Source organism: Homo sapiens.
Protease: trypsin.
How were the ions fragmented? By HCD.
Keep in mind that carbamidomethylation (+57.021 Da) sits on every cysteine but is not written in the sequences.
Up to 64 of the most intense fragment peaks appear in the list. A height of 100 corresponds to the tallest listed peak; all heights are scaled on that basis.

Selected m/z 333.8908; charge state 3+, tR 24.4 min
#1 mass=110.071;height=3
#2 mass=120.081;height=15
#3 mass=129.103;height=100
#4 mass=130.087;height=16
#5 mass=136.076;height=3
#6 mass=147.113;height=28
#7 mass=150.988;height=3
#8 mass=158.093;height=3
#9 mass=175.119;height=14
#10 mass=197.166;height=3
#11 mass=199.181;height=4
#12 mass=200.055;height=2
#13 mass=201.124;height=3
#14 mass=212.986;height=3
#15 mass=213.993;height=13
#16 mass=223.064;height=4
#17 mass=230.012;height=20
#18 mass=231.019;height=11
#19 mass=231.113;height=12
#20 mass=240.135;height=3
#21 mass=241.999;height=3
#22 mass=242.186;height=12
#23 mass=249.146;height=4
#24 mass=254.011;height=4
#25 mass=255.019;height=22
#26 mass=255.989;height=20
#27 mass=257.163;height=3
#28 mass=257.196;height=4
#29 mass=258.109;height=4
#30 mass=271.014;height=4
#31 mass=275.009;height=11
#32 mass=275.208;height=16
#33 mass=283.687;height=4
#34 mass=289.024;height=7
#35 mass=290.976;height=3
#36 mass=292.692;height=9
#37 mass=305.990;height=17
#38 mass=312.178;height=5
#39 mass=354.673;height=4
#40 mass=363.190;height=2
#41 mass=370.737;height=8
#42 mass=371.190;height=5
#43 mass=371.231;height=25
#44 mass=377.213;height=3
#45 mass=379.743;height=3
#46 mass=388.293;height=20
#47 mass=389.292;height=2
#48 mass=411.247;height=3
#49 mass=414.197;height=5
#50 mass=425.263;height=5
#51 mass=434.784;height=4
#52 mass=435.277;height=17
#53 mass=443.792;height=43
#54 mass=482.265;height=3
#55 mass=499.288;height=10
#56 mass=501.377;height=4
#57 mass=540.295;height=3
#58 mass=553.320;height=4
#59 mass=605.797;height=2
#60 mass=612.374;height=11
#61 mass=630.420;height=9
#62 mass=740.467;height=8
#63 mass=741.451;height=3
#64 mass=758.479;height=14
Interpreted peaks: 147.11 [y1 +K], 275.21 [y2 +K], 388.29 [y3 +I], 501.38 [y4 +I], 630.42 [y5 +E], 758.48 [y6 +Q], 379.74 [y6++], 443.79 [y7++ +K], 242.19 [b2 +IK], 499.29 [b4 +QE], 612.37 [b5 +I], 129.10 [y1-H2O], 130.09 [y1-NH3], 257.20 [y2-H2O], 740.47 [y6-H2O], 741.45 [y6-NH3], 370.74 [y6-H2O++], 371.23 [y6-NH3++], 434.78 [y7-H2O++], 435.28 [y7-NH3++], 482.27 [b4-NH3], 371.19 [QEI internal]
Top candidate: IKQEIIKK
Posterior probability: 99%
Modified residues: none | Molecular formula: C46H86N12O12 | Calculated monoisotopic mass: 998.6488 Da | Precursor error: +1.8 ppm | Explained intensity: 57% | Bonds covered: 7 of 7 | Source protein: Vacuolar protein sorting-associated protein 53 homolog (VPS53, Q5VIR6) | Position in protein: 252-259 | Order taken from the database: none